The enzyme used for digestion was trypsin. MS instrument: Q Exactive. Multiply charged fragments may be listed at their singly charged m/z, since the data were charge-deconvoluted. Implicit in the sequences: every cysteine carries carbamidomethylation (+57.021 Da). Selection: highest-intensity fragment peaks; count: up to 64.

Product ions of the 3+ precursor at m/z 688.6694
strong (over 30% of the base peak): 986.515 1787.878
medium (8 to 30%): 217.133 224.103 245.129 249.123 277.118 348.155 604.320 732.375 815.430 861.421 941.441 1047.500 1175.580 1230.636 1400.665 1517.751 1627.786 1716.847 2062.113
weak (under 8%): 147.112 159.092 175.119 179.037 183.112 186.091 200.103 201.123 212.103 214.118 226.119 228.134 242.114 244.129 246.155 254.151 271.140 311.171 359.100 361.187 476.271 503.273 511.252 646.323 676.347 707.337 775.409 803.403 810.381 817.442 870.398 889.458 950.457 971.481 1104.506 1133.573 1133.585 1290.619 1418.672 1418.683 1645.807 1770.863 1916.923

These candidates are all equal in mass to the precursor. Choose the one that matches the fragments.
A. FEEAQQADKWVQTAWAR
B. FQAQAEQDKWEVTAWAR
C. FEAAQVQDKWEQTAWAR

Best fit: C

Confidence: firm
What each peak is:
| m/z | ion |
|---|---|
| 159.092 | imm W |
| 175.119 | y(1)+ |
| 200.103 | int. AQ |
| 228.134 | int. QV |
| 244.129 | int. DK |
| 246.155 | y(2)+ |
| 249.123 | a(2)+ |
| 271.140 | int. AAQ |
| 277.118 | b(2)+ |
| 348.155 | b(3)+ |
| 503.273 | y(4)+ |
| 604.320 | y(5)+ |
| 646.323 | b(6)+ |
| 732.375 | y(6)+ |
| 861.421 | y(7)+ |
| 950.457 | y(16)-NH3++ |
| 1047.500 | y(8)+ |
| 1175.580 | y(9)+ |
| 1290.619 | y(10)+ |
| 1400.665 | y(11)-H2O+ |
| 1418.683 | y(11)+ |
| 1517.751 | y(12)+ |
| 1627.786 | y(13)-H2O+ |
| 1645.807 | y(13)+ |
| 1716.847 | y(14)+ |
| 1770.863 | y(15)-NH3+ |
| 1787.878 | y(15)+ |
| 1916.923 | y(16)+ |